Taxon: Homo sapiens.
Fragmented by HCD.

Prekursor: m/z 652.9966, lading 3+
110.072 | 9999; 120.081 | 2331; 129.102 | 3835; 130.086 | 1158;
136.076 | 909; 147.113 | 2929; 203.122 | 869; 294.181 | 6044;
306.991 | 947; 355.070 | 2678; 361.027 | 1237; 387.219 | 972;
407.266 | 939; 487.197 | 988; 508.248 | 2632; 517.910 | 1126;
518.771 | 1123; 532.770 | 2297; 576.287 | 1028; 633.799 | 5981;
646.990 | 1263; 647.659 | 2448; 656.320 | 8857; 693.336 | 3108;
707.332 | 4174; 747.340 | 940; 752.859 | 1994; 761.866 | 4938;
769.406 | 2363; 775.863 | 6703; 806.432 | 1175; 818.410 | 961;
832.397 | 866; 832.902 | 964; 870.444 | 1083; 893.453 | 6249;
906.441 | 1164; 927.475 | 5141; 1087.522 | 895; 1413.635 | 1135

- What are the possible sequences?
  MVRPGDLTGHSDFHLFK (0.99)

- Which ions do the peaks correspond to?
  110.072 = Imm-H; 656.320 = b6; 775.863 = b14^2; 893.453 = y7; 294.181 = y2; 633.799 = b12^2; 927.475 = b9; 707.332 = b13^2; 129.102 = y1-H2O; 147.113 = y1; 769.406 = b7; 120.081 = Imm-F; 532.770 = b10^2; 646.990 = parent-H2O^3; 130.086 = y1-NH3; 870.444 = b8; 576.287 = b11^2; 487.197 = internal HSDF; 387.219 = b3; 832.902 = b15^2 13C; 407.266 = y3; 1087.522 = y9; 203.122 = a2; 832.397 = b15^2

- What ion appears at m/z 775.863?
  m/z 775.863 is b14^2: the first 14 residues (MVRPGDLTGHSDFH), charge 2+.

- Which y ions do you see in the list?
  y1, y2, y3, y7 and y9.